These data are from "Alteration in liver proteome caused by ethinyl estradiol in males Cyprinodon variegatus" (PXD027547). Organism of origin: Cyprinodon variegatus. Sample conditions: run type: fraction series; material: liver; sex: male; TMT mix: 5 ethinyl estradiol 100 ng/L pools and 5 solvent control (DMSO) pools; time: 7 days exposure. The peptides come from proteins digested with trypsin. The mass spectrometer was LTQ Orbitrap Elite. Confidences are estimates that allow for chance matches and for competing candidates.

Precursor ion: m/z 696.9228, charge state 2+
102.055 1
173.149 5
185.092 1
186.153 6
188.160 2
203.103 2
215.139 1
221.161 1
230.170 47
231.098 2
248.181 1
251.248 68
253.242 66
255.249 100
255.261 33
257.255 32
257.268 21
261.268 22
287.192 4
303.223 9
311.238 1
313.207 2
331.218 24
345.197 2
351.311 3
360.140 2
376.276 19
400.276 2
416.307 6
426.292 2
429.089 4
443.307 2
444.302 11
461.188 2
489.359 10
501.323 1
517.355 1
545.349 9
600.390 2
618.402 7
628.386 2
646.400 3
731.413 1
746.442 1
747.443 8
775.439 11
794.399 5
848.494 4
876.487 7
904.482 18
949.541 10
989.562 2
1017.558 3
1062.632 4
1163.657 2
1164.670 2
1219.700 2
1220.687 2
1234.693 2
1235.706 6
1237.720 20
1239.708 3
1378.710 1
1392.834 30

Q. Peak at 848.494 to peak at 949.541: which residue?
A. A difference of 101.047 is observed; it matches threonine (T), residue mass 101.048.

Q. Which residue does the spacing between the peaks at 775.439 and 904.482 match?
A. Gap of 129.043 observed, consistent with residue mass 129.043 for glutamate (E).

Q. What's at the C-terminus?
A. Lysine, i.e. K.

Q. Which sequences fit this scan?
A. [TMT6plex]-TITTEEIK[TMT6plex] 0.99

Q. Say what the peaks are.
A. 102.055 imm. E | 230.170 cleaved tag | 303.223 a1 | 331.218 b1 | 360.140 internal TEE | 376.276 y1 | 416.307 a2 | 426.292 b2-H2O | 444.302 b2 | 461.188 internal TTEE | 489.359 y2 | 517.355 a3 | 545.349 b3 | 600.390 y3-H2O | 618.402 y3 | 628.386 b4-H2O | 646.400 b4 | 747.443 y4 | 775.439 b5 | 848.494 y5 | 876.487 a6 | 904.482 b6 | 949.541 y6 | 1017.558 b7 | 1062.632 y7 | 1392.834 precursor